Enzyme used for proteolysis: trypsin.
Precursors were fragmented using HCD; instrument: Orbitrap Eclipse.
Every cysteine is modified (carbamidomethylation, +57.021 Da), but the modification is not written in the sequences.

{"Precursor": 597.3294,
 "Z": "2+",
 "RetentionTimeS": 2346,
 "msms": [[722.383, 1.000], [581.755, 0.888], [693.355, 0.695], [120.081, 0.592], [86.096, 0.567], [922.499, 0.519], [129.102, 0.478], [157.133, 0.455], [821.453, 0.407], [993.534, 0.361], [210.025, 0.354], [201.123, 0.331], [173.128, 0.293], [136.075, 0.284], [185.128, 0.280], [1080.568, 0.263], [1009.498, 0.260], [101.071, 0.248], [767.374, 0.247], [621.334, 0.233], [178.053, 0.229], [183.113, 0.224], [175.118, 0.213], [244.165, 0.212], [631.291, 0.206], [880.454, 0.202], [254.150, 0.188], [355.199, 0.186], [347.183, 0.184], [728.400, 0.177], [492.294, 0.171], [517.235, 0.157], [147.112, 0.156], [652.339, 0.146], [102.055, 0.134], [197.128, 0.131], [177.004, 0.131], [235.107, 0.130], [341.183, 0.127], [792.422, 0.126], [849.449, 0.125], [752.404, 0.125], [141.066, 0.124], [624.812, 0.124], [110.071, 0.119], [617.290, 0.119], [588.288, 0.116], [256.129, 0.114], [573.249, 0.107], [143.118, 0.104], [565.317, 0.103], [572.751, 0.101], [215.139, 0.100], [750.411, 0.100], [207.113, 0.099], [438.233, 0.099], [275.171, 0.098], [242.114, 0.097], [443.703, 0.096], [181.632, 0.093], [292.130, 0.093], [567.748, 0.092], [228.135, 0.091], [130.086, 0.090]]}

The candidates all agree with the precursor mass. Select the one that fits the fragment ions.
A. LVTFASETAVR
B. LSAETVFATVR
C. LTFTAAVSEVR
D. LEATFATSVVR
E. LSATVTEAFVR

Option E: LSATVTEAFVR.

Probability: 99%
Ion assignments: 175.118 is y1, 492.294 is y4, 621.334 is y5, 722.383 is y6, 821.453 is y7, 922.499 is y8, 993.534 is y9, 1080.568 is y10, 201.123 is b2, 183.113 is b2-H2O, 254.150 is b3-H2O, 355.199 is b4-H2O, 173.128 is a2, 244.165 is a3, 86.096 is imm(L/I), 102.055 is imm(E), 120.081 is imm(F)